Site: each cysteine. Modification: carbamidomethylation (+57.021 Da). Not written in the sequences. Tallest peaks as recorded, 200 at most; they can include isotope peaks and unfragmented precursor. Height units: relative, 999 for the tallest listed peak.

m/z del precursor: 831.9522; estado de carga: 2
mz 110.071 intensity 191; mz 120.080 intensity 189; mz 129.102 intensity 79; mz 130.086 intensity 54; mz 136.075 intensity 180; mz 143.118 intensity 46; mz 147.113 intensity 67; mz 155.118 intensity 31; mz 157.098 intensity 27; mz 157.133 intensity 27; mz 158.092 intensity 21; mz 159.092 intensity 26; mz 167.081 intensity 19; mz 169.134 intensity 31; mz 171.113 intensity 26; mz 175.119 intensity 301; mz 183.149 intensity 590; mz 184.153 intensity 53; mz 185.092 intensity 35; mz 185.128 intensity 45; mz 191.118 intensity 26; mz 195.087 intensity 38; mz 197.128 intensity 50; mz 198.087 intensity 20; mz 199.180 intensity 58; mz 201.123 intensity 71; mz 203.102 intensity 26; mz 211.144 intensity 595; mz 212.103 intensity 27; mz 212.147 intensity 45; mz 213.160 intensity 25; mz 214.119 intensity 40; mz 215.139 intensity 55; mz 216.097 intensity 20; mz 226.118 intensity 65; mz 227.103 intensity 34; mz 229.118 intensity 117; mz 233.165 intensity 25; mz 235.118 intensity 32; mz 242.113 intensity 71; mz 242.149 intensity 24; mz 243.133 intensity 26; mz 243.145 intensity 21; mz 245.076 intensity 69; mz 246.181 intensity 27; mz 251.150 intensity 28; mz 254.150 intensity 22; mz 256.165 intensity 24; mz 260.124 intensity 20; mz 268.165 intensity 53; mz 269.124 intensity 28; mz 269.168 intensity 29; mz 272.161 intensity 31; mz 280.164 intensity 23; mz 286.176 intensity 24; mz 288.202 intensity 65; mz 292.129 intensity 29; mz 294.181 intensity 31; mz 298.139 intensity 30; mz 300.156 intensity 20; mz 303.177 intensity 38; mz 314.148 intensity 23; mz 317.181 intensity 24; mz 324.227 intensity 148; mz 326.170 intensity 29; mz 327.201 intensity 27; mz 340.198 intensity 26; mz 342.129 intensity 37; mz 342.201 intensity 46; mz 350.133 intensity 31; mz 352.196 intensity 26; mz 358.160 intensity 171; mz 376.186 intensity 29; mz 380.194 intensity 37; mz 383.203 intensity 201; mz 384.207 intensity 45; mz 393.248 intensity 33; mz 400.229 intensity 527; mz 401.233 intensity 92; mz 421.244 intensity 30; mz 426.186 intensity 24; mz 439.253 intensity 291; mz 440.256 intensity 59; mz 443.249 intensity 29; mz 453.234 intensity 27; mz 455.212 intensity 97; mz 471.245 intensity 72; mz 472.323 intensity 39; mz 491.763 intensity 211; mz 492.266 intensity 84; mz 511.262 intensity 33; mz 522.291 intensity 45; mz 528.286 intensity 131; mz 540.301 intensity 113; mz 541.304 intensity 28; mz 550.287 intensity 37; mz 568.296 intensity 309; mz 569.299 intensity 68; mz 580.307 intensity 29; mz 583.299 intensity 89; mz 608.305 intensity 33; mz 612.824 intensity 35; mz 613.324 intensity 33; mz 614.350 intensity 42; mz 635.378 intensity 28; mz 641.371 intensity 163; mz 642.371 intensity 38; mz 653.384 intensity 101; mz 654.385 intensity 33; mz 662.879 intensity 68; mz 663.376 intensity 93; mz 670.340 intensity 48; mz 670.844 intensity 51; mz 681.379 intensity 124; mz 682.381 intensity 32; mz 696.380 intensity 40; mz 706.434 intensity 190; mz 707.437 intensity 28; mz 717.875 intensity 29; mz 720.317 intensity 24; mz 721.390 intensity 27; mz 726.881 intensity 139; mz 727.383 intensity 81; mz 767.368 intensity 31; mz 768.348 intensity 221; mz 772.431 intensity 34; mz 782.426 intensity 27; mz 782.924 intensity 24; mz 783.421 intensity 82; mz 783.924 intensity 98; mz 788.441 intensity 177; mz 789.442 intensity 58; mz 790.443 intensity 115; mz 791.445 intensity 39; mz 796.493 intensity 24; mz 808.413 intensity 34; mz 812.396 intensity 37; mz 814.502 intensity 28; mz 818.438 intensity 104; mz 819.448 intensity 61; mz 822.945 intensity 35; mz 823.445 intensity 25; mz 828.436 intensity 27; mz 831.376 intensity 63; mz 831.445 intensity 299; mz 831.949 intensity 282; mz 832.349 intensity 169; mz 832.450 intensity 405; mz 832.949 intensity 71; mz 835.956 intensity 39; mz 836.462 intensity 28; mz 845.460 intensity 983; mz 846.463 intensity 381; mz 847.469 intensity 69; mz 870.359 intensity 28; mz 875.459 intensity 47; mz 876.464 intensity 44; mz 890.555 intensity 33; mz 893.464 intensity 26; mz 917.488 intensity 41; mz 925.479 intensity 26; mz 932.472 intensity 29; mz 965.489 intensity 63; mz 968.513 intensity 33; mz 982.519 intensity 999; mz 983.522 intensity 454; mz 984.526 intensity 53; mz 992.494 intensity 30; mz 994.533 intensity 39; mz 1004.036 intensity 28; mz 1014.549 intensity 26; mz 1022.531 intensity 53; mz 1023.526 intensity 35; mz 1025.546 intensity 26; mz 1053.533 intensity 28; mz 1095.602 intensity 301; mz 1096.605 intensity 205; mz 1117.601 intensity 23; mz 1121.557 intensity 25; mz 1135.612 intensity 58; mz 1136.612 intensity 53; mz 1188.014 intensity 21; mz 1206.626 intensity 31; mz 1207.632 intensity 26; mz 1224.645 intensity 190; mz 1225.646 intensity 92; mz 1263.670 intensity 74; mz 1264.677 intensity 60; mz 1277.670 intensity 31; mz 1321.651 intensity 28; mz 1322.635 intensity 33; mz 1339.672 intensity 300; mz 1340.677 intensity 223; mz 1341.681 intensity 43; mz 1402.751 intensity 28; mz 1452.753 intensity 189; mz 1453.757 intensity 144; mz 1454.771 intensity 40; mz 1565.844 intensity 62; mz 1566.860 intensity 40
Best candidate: PLLDELHGFLQPQR - secure
Chemical formula: C76H119N21O21
Calculated mass: 1661.8889 Da
Intensity explained: 76%
Species: Homo sapiens
Fragment assignments: 110.071 [imm H] | 120.080 [imm F] | 158.092 [y1-NH3] | 175.119 [y1] | 183.149 [a2] | 184.153 [a2 M+1] | 195.087 [HG internal] | 201.123 [LD-CO internal] | 211.144 [b2] | 212.147 [b2 M+1] | 215.139 [EL-CO internal] | 226.118 [QP internal] | 229.118 [LD internal] | 242.149 [LQ internal] | 243.133 [EL internal] | 245.076 [DE internal] | 251.150 [LH internal] | 303.177 [y2] | 324.227 [b3] | 342.201 [LLD internal] | 358.160 [LDE internal] | 380.194 [ELH internal] | 383.203 [y3-NH3] | 384.207 [y3-NH3 M+1] | 400.229 [y3] | 401.233 [y3 M+1] | 421.244 [b4-H2O] | 439.253 [b4] | 440.256 [b4 M+1] | 471.245 [LLDE internal] | 491.763 [y8^2+] | 492.266 [y8^2+ M+1] | 511.262 [y4-NH3] | 528.286 [y4] | 540.301 [a5] | 541.304 [a5 M+1] | 550.287 [b5-H2O] | 568.296 [b5] | 569.299 [b5 M+1] | 612.824 [y10^2+] | 613.324 [y10^2+ M+1] | 641.371 [y5] | 642.371 [y5 M+1] | 653.384 [a6] | 654.385 [a6 M+1] | 663.376 [b6-H2O] | 670.340 [y11^2+] | 670.844 [y11^2+ M+1] | 681.379 [b6] | 682.381 [b6 M+1] | 717.875 [y12-H2O^2+] | 726.881 [y12^2+] | 727.383 [y12^2+ M+1] | 783.421 [y13^2+] | 783.924 [y13^2+ M+1] | 788.441 [y6] | 789.442 [y6 M+1] | 790.443 [a7] | 791.445 [a7 M+1] | 818.438 [b7] | 819.448 [b7 M+1] | 822.945 [precursor-H2O^2+] | 823.445 [precursor-H2O^2+ M+1] | 828.436 [y7-NH3] | 831.949 [precursor^2+] | 832.450 [precursor^2+ M+1] | 832.949 [precursor^2+ M+2] | 845.460 [y7] | 846.463 [y7 M+1] | 847.469 [a8] | 875.459 [b8] | 876.464 [b8 M+1] | 965.489 [y8-NH3] | 982.519 [y8] | 983.522 [y8 M+1] | 984.526 [y8 M+2] | 994.533 [a9] | 1022.531 [b9] | 1023.526 [b9 M+1] | 1095.602 [y9] | 1096.605 [y9 M+1] | 1117.601 [b10-H2O] | 1135.612 [b10] | 1136.612 [b10 M+1] | 1206.626 [y10-H2O] | 1207.632 [y10-H2O M+1] | 1224.645 [y10] | 1225.646 [y10 M+1] | 1263.670 [b11] | 1264.677 [b11 M+1] | 1321.651 [y11-H2O] | 1322.635 [y11-NH3] | 1339.672 [y11] | 1340.677 [y11 M+1] | 1341.681 [y11 M+2] | 1452.753 [y12] | 1453.757 [y12 M+1] | 1454.771 [y12 M+2] | 1565.844 [y13] | 1566.860 [y13 M+1]

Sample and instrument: The specimen is from Homo sapiens. Recorded for this sample: clinical group: histologically normal; time: adult; material: platelets; extract: SDS-PAGE gel protein fractionation; method: gel fractionation, LTQ Orbitrap Elite; fraction: 13. Protein digestion was performed with trypsin. Which fragmentation method? HCD.